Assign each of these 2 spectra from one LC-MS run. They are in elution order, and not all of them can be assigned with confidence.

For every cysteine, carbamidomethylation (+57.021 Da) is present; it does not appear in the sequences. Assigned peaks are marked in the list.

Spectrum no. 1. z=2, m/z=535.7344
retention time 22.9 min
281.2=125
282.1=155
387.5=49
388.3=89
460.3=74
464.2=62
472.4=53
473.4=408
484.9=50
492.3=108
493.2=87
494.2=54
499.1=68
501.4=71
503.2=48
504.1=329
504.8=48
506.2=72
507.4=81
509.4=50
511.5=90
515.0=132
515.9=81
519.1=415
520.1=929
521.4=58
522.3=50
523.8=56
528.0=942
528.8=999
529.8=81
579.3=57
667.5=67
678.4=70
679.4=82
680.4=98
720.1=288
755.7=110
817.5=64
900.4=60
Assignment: unidentified

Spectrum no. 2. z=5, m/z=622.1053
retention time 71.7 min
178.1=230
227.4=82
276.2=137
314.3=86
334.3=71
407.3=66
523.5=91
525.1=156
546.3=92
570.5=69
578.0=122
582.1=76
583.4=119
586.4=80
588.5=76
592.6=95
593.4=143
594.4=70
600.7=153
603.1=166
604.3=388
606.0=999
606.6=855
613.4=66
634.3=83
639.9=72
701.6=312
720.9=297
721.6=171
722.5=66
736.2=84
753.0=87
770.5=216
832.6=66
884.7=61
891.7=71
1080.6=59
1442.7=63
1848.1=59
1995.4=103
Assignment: no reliable match

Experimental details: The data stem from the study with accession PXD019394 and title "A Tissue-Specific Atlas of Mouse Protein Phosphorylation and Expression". organism=Mus musculus. The sample: run type: fraction series; material: brain; extract: whole proteome, in-gel tryptic digest; fraction: 12. Proteolytic enzyme: trypsin. Spectra were recorded on LTQ Orbitrap using CID fragmentation. Fragments were measured at unit resolution, so match them within 0.5 m/z.